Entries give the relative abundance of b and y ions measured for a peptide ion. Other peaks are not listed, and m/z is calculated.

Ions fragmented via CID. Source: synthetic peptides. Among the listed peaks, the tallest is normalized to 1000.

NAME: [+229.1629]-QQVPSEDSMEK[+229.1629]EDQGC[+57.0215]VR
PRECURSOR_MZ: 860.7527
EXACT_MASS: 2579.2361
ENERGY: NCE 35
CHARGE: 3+
|M/Z|Relative intensity|assignment|
|---|---|---|
|358.229|90|b1|
|486.287|230|b2|
|491.239|30|y4|
|585.356|290|b3|
|610.816|150|y8++|
|619.298|560|y5|
|675.338|30|y9++|
|682.409|10|b4|
|734.325|100|y6|
|769.441|50|b5|
|784.374|730|y11++|
|841.887|240|y12++|
|898.483|60|b6|
|923.966|150|b12++|
|949.925|80|y14++|
|981.480|1000|b13++|
|998.451|500|y15++|
|1013.510|280|b7|
|1045.509|60|b14++|
|1047.985|70|y16++|
|1074.020|60|b15++|
|1100.542|20|b8|
|1112.015|60|y17++|
|1154.035|90|b16++|
|1203.569|180|b17++|
|1220.625|20|y8|
|1231.583|30|b9|
|1349.668|10|y9|
|1360.625|50|b10|
|1567.741|20|y11|
$$$$

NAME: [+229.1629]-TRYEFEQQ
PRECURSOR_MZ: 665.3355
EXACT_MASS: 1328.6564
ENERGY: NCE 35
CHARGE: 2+
|M/Z|Relative intensity|assignment|
|---|---|---|
|275.135|20|y2|
|331.218|20|b1|
|390.216|160|b4++|
|463.750|100|b5++|
|487.319|60|b2|
|500.230|20|y7++|
|528.272|790|b6++|
|551.246|50|y4|
|592.301|1000|b7++|
|650.382|60|b3|
|779.425|130|b4|
|843.352|10|y6|
|926.493|70|b5|
|999.453|30|y7|
|1055.536|210|b6|
|1183.594|170|b7|
$$$$

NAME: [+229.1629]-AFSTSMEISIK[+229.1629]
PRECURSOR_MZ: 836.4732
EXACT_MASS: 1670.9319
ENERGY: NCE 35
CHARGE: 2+
|M/Z|Relative intensity|assignment|
|---|---|---|
|301.207|270|b1|
|376.276|650|y1|
|448.276|310|b2|
|475.283|20|y6++|
|489.360|310|y2|
|535.308|250|b3|
|569.323|10|y8++|
|576.392|900|y3|
|636.355|280|b4|
|686.373|10|y10++|
|689.476|660|y4|
|723.387|330|b5|
|818.518|720|y5|
|854.428|250|b6|
|949.559|260|y6|
|983.471|1000|b7|
|1036.591|360|y7|
|1096.555|620|b8|
|1137.639|240|y8|
|1183.587|350|b9|
|1224.671|440|y9|
|1296.671|70|b10|
|1371.739|300|y10|
$$$$

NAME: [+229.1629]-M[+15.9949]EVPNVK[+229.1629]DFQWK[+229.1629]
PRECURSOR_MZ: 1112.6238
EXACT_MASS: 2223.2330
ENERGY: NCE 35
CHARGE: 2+
|M/Z|Relative intensity|assignment|
|---|---|---|
|376.276|90|y1|
|506.248|180|b2|
|562.355|150|y2|
|605.317|270|b3|
|655.387|10|y6++|
|690.414|60|y3|
|694.386|30|b8++|
|704.921|40|y7++|
|810.469|180|y9++|
|816.412|30|b5|
|831.950|90|b10++|
|837.482|750|y4|
|860.003|220|y10++|
|915.481|100|b6|
|924.990|140|b11++|
|952.509|130|y5|
|1272.739|30|b7|
|1309.767|170|y6|
|1387.766|470|b8|
|1408.835|100|y7|
|1534.834|50|b9|
|1619.931|1000|y9|
|1662.893|110|b10|
|1718.999|220|y10|
|1848.042|20|y11|
|1848.972|70|b11|
$$$$

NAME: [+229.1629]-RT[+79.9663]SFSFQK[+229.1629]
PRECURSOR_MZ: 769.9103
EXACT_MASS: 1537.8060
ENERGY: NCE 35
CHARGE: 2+
|M/Z|Relative intensity|assignment|
|---|---|---|
|369.721|40|y4++|
|376.276|600|y1|
|386.271|230|b1|
|401.197|40|b4++|
|443.255|30|y5++|
|444.713|30|b5++|
|504.334|200|y2|
|518.247|20|b6++|
|567.285|20|b2|
|577.278|20|y7++|
|582.276|730|b7++|
|651.403|310|y3|
|654.317|100|b3|
|738.435|500|y4|
|801.386|120|b4|
|885.503|260|y5|
|888.418|40|b5|
|972.535|1000|y6|
|1035.486|90|b6|
|1153.549|100|y7|
|1163.545|240|b7|
$$$$